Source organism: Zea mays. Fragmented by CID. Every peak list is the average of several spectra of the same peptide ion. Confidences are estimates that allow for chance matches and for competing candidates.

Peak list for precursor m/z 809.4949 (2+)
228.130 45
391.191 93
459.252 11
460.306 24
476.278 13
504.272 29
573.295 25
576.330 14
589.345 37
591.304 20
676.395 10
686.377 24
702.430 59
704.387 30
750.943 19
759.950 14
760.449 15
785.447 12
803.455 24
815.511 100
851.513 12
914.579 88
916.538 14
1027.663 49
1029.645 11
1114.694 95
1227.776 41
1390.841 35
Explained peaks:
m/z 460.306: y4
m/z 589.345: y5
m/z 702.430: y6
m/z 815.511: y7
m/z 914.579: y8
m/z 1027.663: y9
m/z 1114.694: y10
m/z 1227.776: y11
m/z 1390.841: y12
m/z 759.950: y13(2+)
m/z 228.130: b2
m/z 391.191: b3
m/z 504.272: b4
m/z 591.304: b5
m/z 704.387: b6
m/z 803.455: b7
m/z 916.538: b8
m/z 750.943: y13-18(2+)
m/z 573.295: b5-18
m/z 686.377: b6-18
m/z 785.447: b7-18
m/z 476.278: a4
m/z 676.395: a6
m/z 760.449: y13(2+) isotope
First choice: VQYLSLVLLETIVK 0.99
Modified residues: none; Bond coverage: 10 of 13; Order taken from the database: T11-K14